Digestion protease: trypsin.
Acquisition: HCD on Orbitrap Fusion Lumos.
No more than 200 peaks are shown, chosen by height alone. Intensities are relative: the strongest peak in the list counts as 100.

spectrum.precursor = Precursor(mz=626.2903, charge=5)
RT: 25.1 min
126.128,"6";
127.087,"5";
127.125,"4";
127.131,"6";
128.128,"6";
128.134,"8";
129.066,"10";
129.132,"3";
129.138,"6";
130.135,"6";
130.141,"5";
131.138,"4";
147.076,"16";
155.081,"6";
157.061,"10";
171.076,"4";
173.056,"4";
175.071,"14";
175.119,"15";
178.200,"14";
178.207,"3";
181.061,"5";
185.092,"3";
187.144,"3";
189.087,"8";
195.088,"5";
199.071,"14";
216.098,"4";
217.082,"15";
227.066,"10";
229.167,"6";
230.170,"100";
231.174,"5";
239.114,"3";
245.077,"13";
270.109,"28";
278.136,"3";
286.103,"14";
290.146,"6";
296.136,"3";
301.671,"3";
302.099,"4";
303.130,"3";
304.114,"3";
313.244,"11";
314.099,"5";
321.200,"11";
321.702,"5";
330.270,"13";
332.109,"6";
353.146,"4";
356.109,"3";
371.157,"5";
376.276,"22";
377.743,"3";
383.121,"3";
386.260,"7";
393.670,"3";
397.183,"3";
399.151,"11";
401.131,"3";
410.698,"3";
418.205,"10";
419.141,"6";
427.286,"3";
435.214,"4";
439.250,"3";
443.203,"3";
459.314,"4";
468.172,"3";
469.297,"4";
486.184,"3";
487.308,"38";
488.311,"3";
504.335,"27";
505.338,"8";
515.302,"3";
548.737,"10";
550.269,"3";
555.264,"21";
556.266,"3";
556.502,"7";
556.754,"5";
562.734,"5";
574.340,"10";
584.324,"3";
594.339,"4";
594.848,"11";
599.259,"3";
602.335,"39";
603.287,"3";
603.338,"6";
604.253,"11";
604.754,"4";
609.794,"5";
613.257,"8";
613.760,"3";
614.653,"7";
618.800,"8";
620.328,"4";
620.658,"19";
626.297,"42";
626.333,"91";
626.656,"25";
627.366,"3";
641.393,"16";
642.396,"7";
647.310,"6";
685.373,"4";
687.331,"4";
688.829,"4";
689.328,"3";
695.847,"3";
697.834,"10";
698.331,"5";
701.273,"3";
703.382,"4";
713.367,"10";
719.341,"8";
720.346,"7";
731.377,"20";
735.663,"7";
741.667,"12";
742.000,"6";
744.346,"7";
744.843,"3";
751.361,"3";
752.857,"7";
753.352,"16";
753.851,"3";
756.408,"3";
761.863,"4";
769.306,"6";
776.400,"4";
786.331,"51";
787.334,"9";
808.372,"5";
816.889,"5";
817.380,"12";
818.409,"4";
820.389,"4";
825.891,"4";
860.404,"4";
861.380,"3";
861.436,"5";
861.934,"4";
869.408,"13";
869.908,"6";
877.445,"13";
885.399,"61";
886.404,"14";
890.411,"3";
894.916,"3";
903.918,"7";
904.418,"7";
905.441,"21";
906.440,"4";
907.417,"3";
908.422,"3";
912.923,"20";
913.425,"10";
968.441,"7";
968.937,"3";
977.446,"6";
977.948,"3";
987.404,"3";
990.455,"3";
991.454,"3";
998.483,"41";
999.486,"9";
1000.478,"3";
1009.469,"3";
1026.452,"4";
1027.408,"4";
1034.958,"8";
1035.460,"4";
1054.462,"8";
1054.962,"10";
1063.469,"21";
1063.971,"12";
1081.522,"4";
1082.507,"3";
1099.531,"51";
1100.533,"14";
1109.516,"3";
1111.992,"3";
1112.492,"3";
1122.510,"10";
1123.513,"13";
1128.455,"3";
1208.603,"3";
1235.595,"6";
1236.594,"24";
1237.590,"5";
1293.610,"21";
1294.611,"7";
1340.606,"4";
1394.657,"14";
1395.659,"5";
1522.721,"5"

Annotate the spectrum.
175.119 y(1); 290.146 y(2); 418.205 y(3); 555.264 y(4); 278.136 y(4)++; 786.331 y(6); 393.670 y(6)++; 885.399 y(7); 443.203 y(7)++; 998.483 y(8); 1099.531 y(9); 550.269 y(9)++; 1236.594 y(10); 618.800 y(10)++; 1293.610 y(11); 647.310 y(11)++; 1394.657 y(12); 697.834 y(12)++; 1522.721 y(13); 761.863 y(13)++; 825.891 y(14)++; 869.408 y(15)++; 912.923 y(16)++; 977.446 y(17)++; 1034.958 y(18)++; 1063.469 y(19)++; 1111.992 y(20)++; 741.667 y(20)+++; 175.071 b(2); 304.114 b(3); 419.141 b(4); 905.441 b(6); 769.306 y(6)-NH3; 1081.522 y(9)-H2O; 1082.507 y(9)-NH3; 609.794 y(10)-H2O++; 688.829 y(12)-H2O++; 752.857 y(13)-H2O++; 753.352 y(13)-NH3++; 816.889 y(14)-H2O++; 817.380 y(14)-NH3++; 860.404 y(15)-H2O++; 903.918 y(16)-H2O++; 968.441 y(17)-H2O++; 1026.452 y(18)-NH3++; 1054.462 y(19)-H2O++; 157.061 b(2)-H2O; 286.103 b(3)-H2O; 401.131 b(4)-H2O; 147.076 a(2); 877.445 a(6); 127.087 internal PG-CO; 155.081 internal PG; 173.056 internal GD; 189.087 internal SE-CO; 195.088 internal GH; 199.071 internal SE-H2O; 216.098 internal SQ; 217.082 internal SE; 227.066 internal ED-H2O; 239.114 internal HT; 245.077 internal ED; 270.109 internal PGD; 296.136 internal TGH; 302.099 internal GDE; 303.130 internal SSQ; 314.099 internal SED-H2O; 332.109 internal SED; 397.183 internal TGHT; 399.151 internal PGDE; 459.314 internal EK[+229.1629]-CO; 469.297 internal EK[+229.1629]-H2O; 486.184 internal PGDES; 487.308 internal EK[+229.1629]; 584.324 internal DEK[+229.1629]-H2O; 602.335 internal DEK[+229.1629]; 627.366 internal K[+229.1629]PGD; 731.377 internal EDEK[+229.1629]; 230.170 tag ion; 126.128 reporter; 127.125 reporter; 127.131 reporter; 128.128 reporter; 128.134 reporter; 129.132 reporter; 129.138 reporter; 130.135 reporter; 130.141 reporter; 131.138 reporter; 231.174 tag ion isotope; 488.311 internal EK[+229.1629] isotope; 556.266 y(4) isotope; 603.338 internal DEK[+229.1629] isotope; 689.328 y(12)-H2O++ isotope; 698.331 y(12)++ isotope; 742.000 y(20)+++ isotope; 753.851 y(13)-NH3++ isotope; 787.334 y(6) isotope; 869.908 y(15)++ isotope; 886.404 y(7) isotope; 904.418 y(16)-H2O++ isotope; 906.440 b(6) isotope; 913.425 y(16)++ isotope; 968.937 y(17)-H2O++ isotope; 977.948 y(17)++ isotope; 999.486 y(8) isotope; 1035.460 y(18)++ isotope; 1054.962 y(19)-H2O++ isotope; 1063.971 y(19)++ isotope; 1100.533 y(9) isotope; 1112.492 y(20)++ isotope; 1237.590 y(10) isotope; 1294.611 y(11) isotope; 1395.659 y(12) isotope

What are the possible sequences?
SSEDEK[+229.1629]PGDESSQQTGHTIVC[+57.0215]AHQDR
Chance of being right: 0.99

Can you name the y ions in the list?
y1, y2, y3, y4, y6, y7, y8, y9, y10, y11, y12, y13, y14, y15, y16, y17, y18, y19 and y20.

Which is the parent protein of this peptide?
Acyl-CoA-binding domain-containing protein 5 (Acbd5, Q5XG73), residues 252 to 277.

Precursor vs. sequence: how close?
+1.3 ppm, based on a calculated m/z of 626.2895.